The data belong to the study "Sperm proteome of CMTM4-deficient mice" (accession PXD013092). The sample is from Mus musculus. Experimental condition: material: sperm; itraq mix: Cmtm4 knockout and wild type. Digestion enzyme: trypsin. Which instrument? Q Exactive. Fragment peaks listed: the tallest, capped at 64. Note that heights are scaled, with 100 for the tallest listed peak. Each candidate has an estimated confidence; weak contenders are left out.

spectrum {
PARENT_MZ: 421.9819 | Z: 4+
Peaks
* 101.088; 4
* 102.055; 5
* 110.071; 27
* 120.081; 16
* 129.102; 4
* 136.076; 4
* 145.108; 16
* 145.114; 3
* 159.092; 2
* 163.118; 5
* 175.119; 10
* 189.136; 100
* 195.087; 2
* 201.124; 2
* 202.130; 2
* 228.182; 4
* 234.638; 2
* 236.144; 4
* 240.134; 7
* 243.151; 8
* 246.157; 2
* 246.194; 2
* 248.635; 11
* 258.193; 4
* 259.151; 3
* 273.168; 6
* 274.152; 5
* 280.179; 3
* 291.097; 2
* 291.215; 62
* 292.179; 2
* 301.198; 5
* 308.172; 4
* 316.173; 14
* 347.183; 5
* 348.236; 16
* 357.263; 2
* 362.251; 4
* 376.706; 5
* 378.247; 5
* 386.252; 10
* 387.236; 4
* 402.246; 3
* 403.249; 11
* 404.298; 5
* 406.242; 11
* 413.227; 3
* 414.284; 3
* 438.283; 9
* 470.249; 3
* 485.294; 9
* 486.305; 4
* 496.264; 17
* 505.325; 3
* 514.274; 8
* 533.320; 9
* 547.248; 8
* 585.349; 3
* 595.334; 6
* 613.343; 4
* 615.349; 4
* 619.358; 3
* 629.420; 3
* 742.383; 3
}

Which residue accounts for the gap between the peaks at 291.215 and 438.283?
Delta = 147.068; match: phenylalanine (F) (residue mass 147.068).

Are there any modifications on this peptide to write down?
Yes, the peptide has an iTRAQ 4-plex tag on the N-terminus and an iTRAQ 4-plex tag on K11.

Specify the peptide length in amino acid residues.
11 residues in total.

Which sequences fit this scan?
(itraq4)-EIVEHMVQHFK(itraq4)
Confidence: secure, 99%
Other contenders: nothing close

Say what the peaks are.
* 291.215 = y1
* 110.071 = Imm-H
* 145.108 = cleaved tag
* 120.081 = Imm-F
* 438.283 = y2
* 376.706 = b5^2+
* 102.055 = Imm-E
* 274.152 = b1
* 486.305 = b3
* 387.236 = b2
* 615.349 = b4
* 246.157 = a1

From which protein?
Protein argonaute-2 (Ago2, Q8CJG0), residues 74 to 84.

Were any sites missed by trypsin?
It has none.

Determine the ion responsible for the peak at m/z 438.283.
The ion y2 accounts for m/z 438.283: the last 2 residues (FK), charge 1+.

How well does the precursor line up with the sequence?
From the calculated m/z, 421.9825, an error of -1.5 ppm follows.